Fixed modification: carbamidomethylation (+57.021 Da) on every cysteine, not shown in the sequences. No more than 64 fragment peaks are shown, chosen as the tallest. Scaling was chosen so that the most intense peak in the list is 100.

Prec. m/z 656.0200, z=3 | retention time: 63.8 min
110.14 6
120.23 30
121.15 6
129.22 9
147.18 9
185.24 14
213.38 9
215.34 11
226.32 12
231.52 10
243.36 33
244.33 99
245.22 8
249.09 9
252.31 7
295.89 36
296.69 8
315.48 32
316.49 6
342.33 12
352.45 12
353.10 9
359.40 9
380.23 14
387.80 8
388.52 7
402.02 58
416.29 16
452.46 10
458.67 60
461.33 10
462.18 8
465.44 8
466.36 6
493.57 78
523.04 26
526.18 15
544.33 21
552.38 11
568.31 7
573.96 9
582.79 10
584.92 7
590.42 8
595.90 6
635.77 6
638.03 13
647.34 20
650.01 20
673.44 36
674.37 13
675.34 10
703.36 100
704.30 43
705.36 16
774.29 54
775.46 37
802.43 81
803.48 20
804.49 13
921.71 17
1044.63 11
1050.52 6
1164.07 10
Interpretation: FVAICNPLLYTVIMSPK
Certainty: more likely than not
Could also be: nothing close
Neutral mass: 1965.038 Da
Marked peaks: 147.18: y1+, 244.33: y2+, 388.52: y7++, 526.18: y9++, 582.79: y10++, 802.43: b7+, 402.02: b7++, 458.67: b8++, 647.34: b11++, 129.22: y1-H2O+, 573.96: y10-H2O++, 638.03: b11-H2O++, 650.01: precursor-H2O+++, 120.23: immonium F, 803.48: b7+ isotope

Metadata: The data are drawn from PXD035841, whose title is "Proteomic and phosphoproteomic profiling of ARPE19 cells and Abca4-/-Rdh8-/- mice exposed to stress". The study's record names Homo sapiens and Mus musculus. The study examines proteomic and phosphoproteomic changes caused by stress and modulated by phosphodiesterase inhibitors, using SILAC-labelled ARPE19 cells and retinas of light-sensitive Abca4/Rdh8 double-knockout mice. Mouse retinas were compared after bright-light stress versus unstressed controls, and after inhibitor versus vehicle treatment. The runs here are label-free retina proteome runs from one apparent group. The sample: genotype: Abca4-/-Rdh8-/- double knockout; material: retina. Proteolysis: trypsin. Spectra were acquired by HCD fragmentation; the instrument was Orbitrap Fusion Lumos. Expect fragment mass errors of up to 0.5 m/z.